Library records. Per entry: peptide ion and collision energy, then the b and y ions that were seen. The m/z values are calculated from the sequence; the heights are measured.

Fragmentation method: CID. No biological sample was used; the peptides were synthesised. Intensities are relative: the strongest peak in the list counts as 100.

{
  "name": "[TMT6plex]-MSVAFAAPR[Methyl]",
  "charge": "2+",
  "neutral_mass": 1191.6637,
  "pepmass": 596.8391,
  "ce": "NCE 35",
  "peak_list": [[189.135, 4, "y1"], [286.187, 6, "y2"], [357.224, 5, "y3"], [361.211, 24, "b1"], [428.262, 9, "y4"], [448.243, 20, "b2"], [547.311, 24, "b3"], [575.330, 17, "y5"], [618.348, 31, "b4"], [646.367, 32, "y6"], [745.436, 18, "y7"], [765.417, 31, "b5"], [832.468, 61, "y8"], [836.454, 46, "b6"], [907.491, 100, "b7"], [1004.544, 5, "b8"]]
}

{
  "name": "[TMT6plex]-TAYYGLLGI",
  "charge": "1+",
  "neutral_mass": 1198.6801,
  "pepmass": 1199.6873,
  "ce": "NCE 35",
  "peak_list": [[402.255, 5, "b2"], [565.318, 18, "b3"], [728.382, 21, "b4"], [785.403, 30, "b5"], [898.487, 76, "b6"], [1011.571, 100, "b7"], [1068.593, 35, "b8"]]
}

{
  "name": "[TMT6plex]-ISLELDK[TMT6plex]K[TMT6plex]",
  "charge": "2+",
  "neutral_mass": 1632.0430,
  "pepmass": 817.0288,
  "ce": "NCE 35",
  "peak_list": [[343.254, 9, "b1"], [376.276, 41, "y1"], [430.286, 12, "b2"], [481.326, 3, "y4(2+)"], [543.370, 29, "b3"], [602.389, 6, "y6(2+)"], [629.395, 15, "b7(2+)"], [645.905, 9, "y7(2+)"], [672.413, 24, "b4"], [733.534, 100, "y2"], [785.497, 9, "b5"], [848.561, 12, "y3"], [900.524, 82, "b6"], [961.645, 15, "y4"], [1090.687, 15, "y5"], [1203.771, 6, "y6"], [1257.782, 9, "b7"], [1290.803, 26, "y7"]]
}

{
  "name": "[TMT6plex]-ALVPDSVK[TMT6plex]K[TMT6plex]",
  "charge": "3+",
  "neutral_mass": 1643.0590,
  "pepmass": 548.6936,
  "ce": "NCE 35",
  "peak_list": [[301.207, 4, "b1"], [367.270, 2, "y2(2+)"], [376.276, 3, "y1"], [414.291, 7, "b2"], [460.321, 100, "y4(2+)"], [513.360, 16, "b3"], [566.361, 18, "y6(2+)"], [615.895, 5, "y7(2+)"], [634.903, 3, "b8(2+)"], [672.437, 6, "y8(2+)"], [725.440, 34, "b5"], [1131.714, 3, "y6"]]
}

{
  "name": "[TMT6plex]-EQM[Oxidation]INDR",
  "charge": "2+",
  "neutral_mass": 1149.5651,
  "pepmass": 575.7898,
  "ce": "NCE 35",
  "peak_list": [[175.119, 50, "y1"], [359.213, 31, "b1"], [487.271, 25, "b2"], [517.273, 12, "y4"], [634.307, 19, "b3"], [747.391, 25, "b4"], [792.367, 19, "y6"], [861.434, 12, "b5"], [976.461, 100, "b6"]]
}

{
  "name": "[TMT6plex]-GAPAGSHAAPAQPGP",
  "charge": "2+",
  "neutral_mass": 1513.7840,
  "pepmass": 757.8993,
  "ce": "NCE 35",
  "peak_list": [[270.145, 9, "y3"], [358.229, 2, "b2"], [398.203, 1, "y4"], [404.219, 5, "b7(2+)"], [439.738, 11, "b8(2+)"], [475.256, 27, "b9(2+)"], [523.783, 3, "b10(2+)"], [559.301, 8, "b11(2+)"], [566.293, 15, "y6"], [614.807, 2, "y14(2+)"], [623.331, 100, "b12(2+)"], [637.330, 5, "y7"], [670.372, 3, "b6"], [671.857, 6, "b13(2+)"], [700.368, 25, "b14(2+)"], [708.367, 1, "y8"], [807.431, 6, "b7"], [878.468, 15, "b8"], [949.505, 59, "b9"], [1046.558, 2, "b10"], [1117.595, 6, "b11"], [1157.570, 2, "y13"], [1245.654, 30, "b12"]]
}

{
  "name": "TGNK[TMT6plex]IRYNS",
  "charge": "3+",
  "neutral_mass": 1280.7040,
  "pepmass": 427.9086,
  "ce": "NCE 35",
  "peak_list": [[159.076, 12, "b2"], [220.093, 4, "y2"], [270.132, 2, "y4(2+)"], [273.119, 6, "b3"], [315.692, 92, "b4(2+)"], [326.674, 1, "y5(2+)"], [372.234, 23, "b5(2+)"], [383.156, 21, "y3"], [450.285, 77, "b6(2+)"], [505.303, 33, "y6(2+)"], [531.817, 28, "b7(2+)"], [539.257, 40, "y4"], [562.325, 49, "y7(2+)"], [588.838, 100, "b8(2+)"], [590.835, 30, "y8(2+)"], [630.377, 4, "b4"], [652.341, 35, "y5"]]
}

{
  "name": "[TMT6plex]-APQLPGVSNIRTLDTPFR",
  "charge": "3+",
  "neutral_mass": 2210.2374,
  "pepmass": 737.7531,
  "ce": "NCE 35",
  "peak_list": [[301.207, 5, "b1"], [419.240, 1, "y3"], [503.277, 1, "y8(2+)"], [520.288, 41, "y4"], [526.319, 2, "b3"], [639.403, 6, "b4"], [681.906, 2, "b11(2+)"], [786.928, 5, "y14(2+)"], [788.972, 1, "b13(2+)"], [843.470, 1, "y15(2+)"], [846.486, 100, "b14(2+)"], [849.446, 2, "y7"], [897.010, 4, "b15(2+)"], [956.026, 26, "y17(2+)"], [1005.548, 2, "y8"], [1019.070, 5, "b17(2+)"]]
}